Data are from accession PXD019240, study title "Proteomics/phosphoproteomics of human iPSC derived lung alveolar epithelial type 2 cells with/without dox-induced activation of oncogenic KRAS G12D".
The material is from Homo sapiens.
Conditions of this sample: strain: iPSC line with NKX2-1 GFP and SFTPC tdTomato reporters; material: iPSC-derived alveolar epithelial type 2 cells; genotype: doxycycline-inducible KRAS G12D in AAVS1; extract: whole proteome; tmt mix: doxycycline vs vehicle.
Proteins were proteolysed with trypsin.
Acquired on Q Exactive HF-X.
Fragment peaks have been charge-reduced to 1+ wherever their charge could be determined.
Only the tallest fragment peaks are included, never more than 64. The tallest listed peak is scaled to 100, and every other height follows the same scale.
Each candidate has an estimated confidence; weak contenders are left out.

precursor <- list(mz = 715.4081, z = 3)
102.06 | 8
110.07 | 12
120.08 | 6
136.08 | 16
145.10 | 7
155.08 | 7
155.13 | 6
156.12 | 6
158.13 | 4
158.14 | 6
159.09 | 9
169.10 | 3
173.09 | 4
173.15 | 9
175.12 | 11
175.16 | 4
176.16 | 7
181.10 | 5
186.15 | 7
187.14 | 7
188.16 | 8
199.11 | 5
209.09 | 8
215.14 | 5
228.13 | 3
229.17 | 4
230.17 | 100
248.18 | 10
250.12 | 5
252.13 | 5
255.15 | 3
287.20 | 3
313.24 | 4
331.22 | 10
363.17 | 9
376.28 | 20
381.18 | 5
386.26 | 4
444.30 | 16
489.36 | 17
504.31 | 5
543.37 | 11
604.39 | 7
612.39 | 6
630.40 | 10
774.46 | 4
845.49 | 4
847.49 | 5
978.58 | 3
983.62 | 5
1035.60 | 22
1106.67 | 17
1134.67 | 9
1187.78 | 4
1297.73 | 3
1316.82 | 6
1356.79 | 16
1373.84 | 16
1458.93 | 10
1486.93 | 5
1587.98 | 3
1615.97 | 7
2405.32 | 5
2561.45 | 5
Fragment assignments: y1 +K[+229.1629] 376.28; y2 +L 489.36; y3 +D 604.39; y5 +GW 847.49; b5 978.58; b6 +G 1035.60; b7 +V 1134.67; b8 +Y 1297.73; a7 1106.67; imm(Y) 136.08; imm(W) 159.09; cleaved tag 230.17
Proposed peptides:
#1 [+229.1629]-YK[+229.1629]GNGGVYGWDLK[+229.1629] - almost certain
Molecular formula: C92[13C]12H157N20[15N]3O25
Calculated mass: 2143.2035 Da
Precursor error: -0.5 ppm
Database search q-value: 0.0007
From protein: Dolichol-phosphate mannosyltransferase subunit 1 (DPM1, O60762)
Protein positions: 148-160
Protein's organism: Homo sapiens
Measured neutral mass: 2143.202 Da
Stretches of unproven order: Y1-G5, G9-W10